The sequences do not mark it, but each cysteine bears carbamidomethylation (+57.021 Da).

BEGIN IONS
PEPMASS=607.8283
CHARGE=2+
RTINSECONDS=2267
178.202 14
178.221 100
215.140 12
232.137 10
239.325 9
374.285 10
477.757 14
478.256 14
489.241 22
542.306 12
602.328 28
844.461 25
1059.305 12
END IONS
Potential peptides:
  ELQK(+114.04)LQEGR 99%
Modified residues: a diglycine remnant of ubiquitin on K4
Elemental formula: C50H87N17O18
Calculated mass: 1213.6415 Da
Precursor mass error: +0.5 ppm
Explained intensity: 44%
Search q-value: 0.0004
Species: Homo sapiens
Precursor neutral mass: 1213.642 Da
Fragment annotation:
215.140  a2
232.137  y2
477.757  y7-H2O^2
478.256  y7-NH3^2
489.241  y4
602.328  y5
844.461  y6

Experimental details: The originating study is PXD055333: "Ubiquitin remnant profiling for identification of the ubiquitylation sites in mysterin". The sample was obtained from Homo sapiens. HEK293T lysates trypsin-digested; K-ε-GG ubiquitin remnant peptides enriched (PTMScan kit); EASY-nLC 1200 C18 120-min gradient; Orbitrap Fusion Lumos DDA, HCD 30%. Enzyme: trypsin. Setup: Orbitrap Fusion Lumos, HCD.